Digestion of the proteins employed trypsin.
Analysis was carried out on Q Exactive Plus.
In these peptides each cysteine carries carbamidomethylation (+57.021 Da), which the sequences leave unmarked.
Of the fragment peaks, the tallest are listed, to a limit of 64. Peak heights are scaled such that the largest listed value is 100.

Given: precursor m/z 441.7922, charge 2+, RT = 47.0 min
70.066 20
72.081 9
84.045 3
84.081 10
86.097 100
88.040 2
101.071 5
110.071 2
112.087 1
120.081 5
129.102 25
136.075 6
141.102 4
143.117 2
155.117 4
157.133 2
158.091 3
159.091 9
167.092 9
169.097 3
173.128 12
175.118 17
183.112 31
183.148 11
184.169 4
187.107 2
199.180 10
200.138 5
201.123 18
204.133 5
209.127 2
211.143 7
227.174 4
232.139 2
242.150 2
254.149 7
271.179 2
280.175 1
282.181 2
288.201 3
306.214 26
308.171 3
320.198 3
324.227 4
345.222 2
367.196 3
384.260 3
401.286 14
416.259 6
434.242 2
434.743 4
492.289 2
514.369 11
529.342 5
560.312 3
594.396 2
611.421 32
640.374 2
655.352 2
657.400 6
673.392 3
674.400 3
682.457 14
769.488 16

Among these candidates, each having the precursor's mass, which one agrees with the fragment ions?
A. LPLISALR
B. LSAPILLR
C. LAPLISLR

Option: B; peptide: LSAPILLR. Per candidate, the matched b and y ions number 5 for A, 9 for B and 4 for C.

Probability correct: 0.99
Marked peaks:
* 70.066 = imm P
* 86.097 = imm L/I
* 112.087 = imm R-NH3
* 141.102 = int(AP-CO)
* 158.091 = y1-NH3
* 169.097 = int(AP)
* 173.128 = a2
* 175.118 = y1
* 183.112 = b2-H2O
* 183.148 = int(PI-CO)
* 199.180 = int(IL-CO)
* 201.123 = b2
* 211.143 = int(PI)
* 227.174 = int(IL)
* 254.149 = b3-H2O
* 271.179 = y2-NH3
* 282.181 = int(API)
* 288.201 = y2
* 306.214 = y5(2+)
* 324.227 = int(PIL)
* 384.260 = y3-NH3
* 401.286 = y3
* 514.369 = y4
* 594.396 = y5-NH3
* 611.421 = y5
* 682.457 = y6
* 769.488 = y7